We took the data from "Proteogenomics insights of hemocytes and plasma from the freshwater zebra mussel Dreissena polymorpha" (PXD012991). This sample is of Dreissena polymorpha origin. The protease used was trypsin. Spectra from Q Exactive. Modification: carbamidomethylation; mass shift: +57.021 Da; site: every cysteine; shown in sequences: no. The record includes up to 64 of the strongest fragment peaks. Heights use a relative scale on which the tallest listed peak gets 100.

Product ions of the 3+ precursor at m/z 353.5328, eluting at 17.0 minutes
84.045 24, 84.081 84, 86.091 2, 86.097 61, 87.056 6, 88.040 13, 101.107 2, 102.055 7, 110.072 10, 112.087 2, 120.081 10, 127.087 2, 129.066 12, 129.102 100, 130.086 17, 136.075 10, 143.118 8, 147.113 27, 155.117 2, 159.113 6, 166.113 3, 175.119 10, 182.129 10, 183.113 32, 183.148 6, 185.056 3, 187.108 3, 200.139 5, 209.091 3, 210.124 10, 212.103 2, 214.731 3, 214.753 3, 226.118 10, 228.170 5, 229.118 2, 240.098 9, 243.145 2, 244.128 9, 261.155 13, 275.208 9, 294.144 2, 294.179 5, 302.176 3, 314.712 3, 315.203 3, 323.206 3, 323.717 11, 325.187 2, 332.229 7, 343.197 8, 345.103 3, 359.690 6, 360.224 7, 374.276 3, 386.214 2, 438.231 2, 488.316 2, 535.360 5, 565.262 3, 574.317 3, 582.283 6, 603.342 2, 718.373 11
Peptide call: QVIDDNVKK
Confidence in the match: very strong, 99%
Chemical formula: C45H79N13O16; Share of listed intensity explained: 60%; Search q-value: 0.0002; Observed mass: 1057.577 Da; Stretches of unproven order: Q1-I3
What each peak is: 84.045 is immonium Q-NH3; 84.081 is immonium K-NH3; 86.097 is immonium L/I; 87.056 is immonium N; 88.040 is immonium D; 101.107 is immonium K; 129.102 is y1-H2O; 130.086 is y1-NH3; 147.113 is y1; 200.139 is a2; 210.124 is b2-H2O; 275.208 is y2; 302.176 is y5(2+); 323.206 is b3-H2O; 345.103 is internal DDN; 359.690 is y6(2+); 374.276 is y3; 438.231 is b4-H2O; 488.316 is y4; 603.342 is y5; 718.373 is y6